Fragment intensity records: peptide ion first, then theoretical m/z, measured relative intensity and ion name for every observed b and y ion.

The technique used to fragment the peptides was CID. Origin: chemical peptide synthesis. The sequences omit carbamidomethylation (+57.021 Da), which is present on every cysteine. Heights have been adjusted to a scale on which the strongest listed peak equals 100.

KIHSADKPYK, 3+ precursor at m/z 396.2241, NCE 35
(147.113, 1) "y1"
(242.186, 2) "b2"
(268.166, 6) "y4^2+"
(325.679, 2) "y5^2+"
(361.198, 11) "y6^2+"
(379.245, 54) "b3"
(390.722, 100) "b7^2+"
(404.714, 5) "y7^2+"
(407.229, 9) "y3"
(439.248, 1) "b8^2+"
(466.277, 3) "b4"
(520.780, 3) "b9^2+"
(529.785, 17) "y9^2+"
(535.324, 8) "y4"
(537.314, 1) "b5"
(650.351, 3) "y5"
(652.341, 3) "b6"
(721.388, 1) "y6"
(808.420, 2) "y7"

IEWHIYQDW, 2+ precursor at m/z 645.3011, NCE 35
(205.097, 21) "y1"
(243.134, 14) "b2"
(320.124, 62) "y2"
(429.213, 2) "b3"
(431.198, 8) "y6^2+"
(448.183, 18) "y3"
(485.743, 4) "b7^2+"
(524.238, 1) "y7^2+"
(543.256, 47) "b8^2+"
(566.272, 18) "b4"
(588.759, 3) "y8^2+"
(611.246, 25) "y4"
(679.356, 40) "b5"
(724.330, 10) "y5"
(842.420, 50) "b6"
(861.389, 4) "y6"
(970.478, 100) "b7"
(1047.468, 29) "y7"
(1085.505, 97) "b8"
(1176.511, 3) "y8"

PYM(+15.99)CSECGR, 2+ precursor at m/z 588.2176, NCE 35
(175.119, 1) "y1"
(232.140, 6) "y2"
(261.110, 31) "y4^2+"
(261.123, 31) "b2"
(384.642, 1) "y6^2+"
(392.171, 28) "y3"
(408.159, 30) "b3"
(458.160, 16) "y7^2+"
(521.214, 16) "y4"
(539.691, 43) "y8^2+"
(568.189, 10) "b4"
(608.246, 32) "y5"
(655.221, 3) "b5"
(768.276, 84) "y6"
(784.264, 7) "b6"
(915.312, 100) "y7"
(944.295, 3) "b7"
(1001.316, 1) "b8"
(1078.375, 18) "y8"

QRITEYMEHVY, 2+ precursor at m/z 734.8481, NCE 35
(281.150, 2) "y2"
(285.167, 1) "b2"
(396.206, 1) "b6^2+"
(398.251, 1) "b3"
(418.208, 4) "y3"
(421.181, 1) "y6^2+"
(461.726, 1) "b7^2+"
(499.299, 1) "b4"
(526.247, 2) "b8^2+"
(536.226, 2) "y8^2+"
(547.251, 3) "y4"
(592.768, 1) "y9^2+"
(594.777, 100) "b9^2+"
(628.341, 6) "b5"
(644.311, 76) "b10^2+"
(678.292, 3) "y5"
(791.405, 3) "b6"
(841.355, 3) "y6"
(922.445, 7) "b7"
(970.398, 1) "y7"
(1051.488, 23) "b8"
(1071.445, 1) "y8"
(1184.529, 1) "y9"
(1188.547, 5) "b9"
(1287.615, 1) "b10"
(1340.630, 1) "y10"

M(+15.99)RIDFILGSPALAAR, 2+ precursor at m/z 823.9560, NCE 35
(304.144, 1) "b2"
(317.193, 1) "y3"
(343.203, 1) "y7^2+"
(417.228, 1) "b3"
(428.256, 1) "y9^2+"
(430.277, 1) "y4"
(453.249, 1) "b7^2+"
(481.760, 1) "b8^2+"
(501.314, 1) "y5"
(532.255, 3) "b4"
(558.332, 1) "y11^2+"
(598.367, 1) "y6"
(609.321, 1) "b11^2+"
(672.388, 1) "y13^2+"
(679.323, 1) "b5"
(685.399, 1) "y7"
(701.382, 1) "b13^2+"
(736.900, 1) "b14^2+"
(742.421, 2) "y8"
(750.438, 1) "y14^2+"
(792.407, 100) "b6"
(855.505, 1) "y9"
(905.491, 1) "b7"
(962.513, 1) "b8"
(968.589, 1) "y10"
(1049.545, 1) "b9"
(1115.657, 8) "y11"
(1146.598, 1) "b10"
(1217.635, 1) "b11"
(1230.684, 1) "y12"
(1330.719, 1) "b12"
(1343.768, 1) "y13"
(1401.756, 1) "b13"
(1472.793, 1) "b14"

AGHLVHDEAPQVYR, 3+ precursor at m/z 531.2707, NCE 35
(175.119, 2) "y1"
(190.108, 1) "b4^2+"
(219.129, 1) "y3^2+"
(266.125, 8) "b3"
(283.158, 1) "y4^2+"
(308.172, 9) "b6^2+"
(331.685, 91) "y5^2+"
(338.182, 7) "y2"
(365.685, 26) "b7^2+"
(367.203, 8) "y6^2+"
(379.209, 7) "b4"
(430.206, 61) "b8^2+"
(437.251, 19) "y3"
(465.725, 77) "b9^2+"
(478.277, 6) "b5"
(489.238, 77) "y8^2+"
(514.251, 6) "b10^2+"
(557.767, 9) "y9^2+"
(565.309, 16) "y4"
(578.281, 9) "b11^2+"
(607.302, 15) "y10^2+"
(615.336, 10) "b6"
(627.815, 5) "b12^2+"
(662.362, 100) "y5"
(709.347, 2) "b13^2+"
(730.363, 3) "b7"
(732.373, 7) "y12^2+"
(733.399, 24) "y6"
(760.884, 3) "y13^2+"
(859.406, 7) "b8"
(862.442, 11) "y7"
(930.443, 33) "b9"
(977.469, 7) "y8"
(1027.496, 1) "b10"
(1114.528, 1) "y9"
(1155.554, 1) "b11"
(1213.596, 1) "y10"

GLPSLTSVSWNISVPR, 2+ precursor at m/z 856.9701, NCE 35
(268.166, 1) "b3"
(272.172, 40) "y2"
(355.198, 1) "b4"
(371.240, 30) "y3"
(458.272, 31) "y4"
(468.282, 5) "b5"
(529.293, 1) "y9^2+"
(569.329, 9) "b6"
(571.356, 12) "y5"
(656.361, 4) "b7"
(679.875, 1) "y12^2+"
(685.399, 20) "y6"
(723.391, 3) "y13^2+"
(755.430, 21) "b8"
(771.917, 100) "y14^2+"
(828.459, 6) "y15^2+"
(842.462, 13) "b9"
(871.478, 21) "y7"
(958.510, 62) "y8"
(1028.541, 6) "b10"
(1057.579, 19) "y9"
(1142.584, 6) "b11"
(1144.611, 18) "y10"
(1245.659, 20) "y11"
(1255.668, 22) "b12"
(1342.700, 31) "b13"
(1358.743, 3) "y12"
(1441.769, 55) "b14"
(1445.775, 1) "y13"
(1538.821, 2) "b15"
(1542.828, 1) "y14"

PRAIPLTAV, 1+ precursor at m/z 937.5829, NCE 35
(290.171, 6) "y3"
(325.198, 16) "b3"
(403.255, 5) "y4"
(438.282, 56) "b4"
(500.308, 95) "y5"
(535.335, 3) "b5"
(613.392, 11) "y6"
(648.419, 19) "b6"
(684.429, 2) "y7"
(749.467, 27) "b7"
(820.504, 100) "b8"
(840.530, 19) "y8"

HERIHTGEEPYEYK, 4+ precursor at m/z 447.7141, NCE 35
(134.058, 1) "b2^2+"
(147.113, 1) "y1"
(212.109, 1) "b3^2+"
(220.113, 1) "y3^2+"
(225.122, 1) "b5^3+"
(267.109, 1) "b2"
(277.812, 1) "b7^3+"
(301.645, 1) "y4^2+"
(310.176, 12) "y2"
(320.826, 5) "b8^3+"
(337.180, 2) "b5^2+"
(350.171, 81) "y5^2+"
(363.841, 82) "b9^3+"
(387.704, 2) "b6^2+"
(396.191, 29) "b10^3+"
(414.692, 2) "y6^2+"
(416.215, 3) "b7^2+"
(418.188, 1) "y10^3+"
(423.210, 2) "b3"
(439.219, 82) "y3"
(450.546, 1) "b11^3+"
(455.882, 1) "y11^3+"
(479.214, 1) "y7^2+"
(480.736, 21) "b8^2+"
(493.560, 6) "b12^3+"
(507.724, 2) "y8^2+"
(536.294, 8) "b4"
(545.257, 100) "b9^2+"
(547.915, 2) "b13^3+"
(558.248, 1) "y9^2+"
(593.784, 15) "b10^2+"
(602.282, 12) "y4"
(675.315, 2) "b11^2+"
(683.320, 1) "y11^2+"
(699.335, 31) "y5"
(739.837, 1) "b12^2+"
(761.370, 1) "y12^2+"
(821.368, 1) "b13^2+"
(828.377, 1) "y6"

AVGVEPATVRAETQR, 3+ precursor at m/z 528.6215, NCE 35
(152.092, 1) "y2^2+"
(171.113, 3) "b2"
(175.119, 1) "y1"
(228.134, 1) "b3"
(267.138, 1) "y4^2+"
(303.178, 1) "y2"
(327.203, 2) "b4"
(380.707, 1) "y6^2+"
(404.225, 1) "y3"
(430.241, 1) "y7^2+"
(456.245, 2) "b5"
(480.765, 1) "y8^2+"
(490.780, 1) "b10^2+"
(516.283, 1) "y9^2+"
(533.268, 1) "y4"
(553.298, 1) "b6"
(564.810, 8) "y10^2+"
(590.820, 1) "b12^2+"
(604.305, 1) "y5"
(624.335, 1) "b7"
(629.331, 13) "y11^2+"
(641.344, 1) "b13^2+"
(678.865, 2) "y12^2+"
(705.373, 1) "b14^2+"
(707.376, 100) "y13^2+"
(725.383, 1) "b8"
(756.910, 1) "y14^2+"
(760.406, 1) "y6"
(824.451, 1) "b9"
(859.474, 1) "y7"
(960.522, 1) "y8"
(980.552, 1) "b10"
(1031.559, 1) "y9"